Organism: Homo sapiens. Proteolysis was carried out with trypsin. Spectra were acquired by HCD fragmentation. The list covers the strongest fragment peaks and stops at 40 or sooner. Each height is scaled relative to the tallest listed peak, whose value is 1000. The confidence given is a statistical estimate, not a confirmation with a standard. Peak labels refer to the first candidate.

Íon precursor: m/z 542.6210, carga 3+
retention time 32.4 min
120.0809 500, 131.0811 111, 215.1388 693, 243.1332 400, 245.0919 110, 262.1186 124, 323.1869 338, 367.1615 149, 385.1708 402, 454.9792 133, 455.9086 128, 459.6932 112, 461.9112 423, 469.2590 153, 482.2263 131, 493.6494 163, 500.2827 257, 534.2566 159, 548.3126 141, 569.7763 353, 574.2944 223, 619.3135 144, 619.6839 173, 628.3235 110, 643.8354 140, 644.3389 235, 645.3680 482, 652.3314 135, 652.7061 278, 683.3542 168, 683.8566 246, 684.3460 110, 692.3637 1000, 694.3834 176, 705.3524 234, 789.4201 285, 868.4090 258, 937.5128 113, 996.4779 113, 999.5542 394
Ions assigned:
  692.3637 y14++
  215.1388 a2+
  645.3680 y6+
  461.9112 y14+++
  385.1708 internal EPGT
  243.1332 b2+
  999.5542 y10+
  323.1869 y6++
  789.4201 y8+
  500.2827 y10++
  683.8566 y14-NH3++
  683.3542 y14-H2O++
  548.3126 y5+
  643.8354 y13++
  482.2263 internal PGTEP
First choice: LEPGTEPLGSPGTRSK
Confidence: good, 90%
Matched intensity: 55% | Bonds covered: 6 of 15 | Protein: Collagen alpha-1(XX) chain (COL20A1, Q9P218) | Position in protein: 1228-1243 | Species: Homo sapiens | Stretches of unproven order: L1-E2, G4-E6, P7-L8, G9-S10, G12-K16